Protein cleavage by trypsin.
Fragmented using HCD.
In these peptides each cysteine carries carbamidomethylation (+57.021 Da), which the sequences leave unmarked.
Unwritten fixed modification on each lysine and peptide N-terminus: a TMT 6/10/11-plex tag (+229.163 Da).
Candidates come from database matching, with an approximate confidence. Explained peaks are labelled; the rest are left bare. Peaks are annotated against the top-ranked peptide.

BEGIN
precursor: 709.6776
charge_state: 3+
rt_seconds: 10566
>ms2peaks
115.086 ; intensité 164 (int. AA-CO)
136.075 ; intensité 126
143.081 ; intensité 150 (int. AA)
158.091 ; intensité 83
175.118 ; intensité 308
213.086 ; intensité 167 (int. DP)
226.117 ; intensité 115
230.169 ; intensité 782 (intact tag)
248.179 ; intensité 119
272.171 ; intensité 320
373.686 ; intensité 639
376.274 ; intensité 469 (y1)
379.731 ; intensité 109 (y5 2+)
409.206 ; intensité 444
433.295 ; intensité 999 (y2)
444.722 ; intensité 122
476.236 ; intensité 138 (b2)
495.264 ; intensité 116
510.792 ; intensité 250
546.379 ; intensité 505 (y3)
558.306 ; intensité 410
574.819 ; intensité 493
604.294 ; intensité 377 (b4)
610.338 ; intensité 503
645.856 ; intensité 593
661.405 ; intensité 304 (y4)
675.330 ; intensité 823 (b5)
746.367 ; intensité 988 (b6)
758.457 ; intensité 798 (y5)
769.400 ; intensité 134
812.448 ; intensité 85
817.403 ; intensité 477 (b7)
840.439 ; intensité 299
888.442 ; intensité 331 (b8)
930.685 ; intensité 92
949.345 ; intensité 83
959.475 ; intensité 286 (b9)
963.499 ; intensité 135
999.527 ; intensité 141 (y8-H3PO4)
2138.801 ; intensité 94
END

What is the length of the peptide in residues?
Residue count: 18.

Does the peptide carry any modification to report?
Yes, it carries phosphorylation on S12.

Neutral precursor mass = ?
M = (m/z − 1.00728) × 3 = 2126.011 Da.

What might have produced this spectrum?
MDGAAAAAAAGS[Phospho]DPDLGK (secure, 99%)

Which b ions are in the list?
b2, b4, b5, b6, b7, b8 and b9.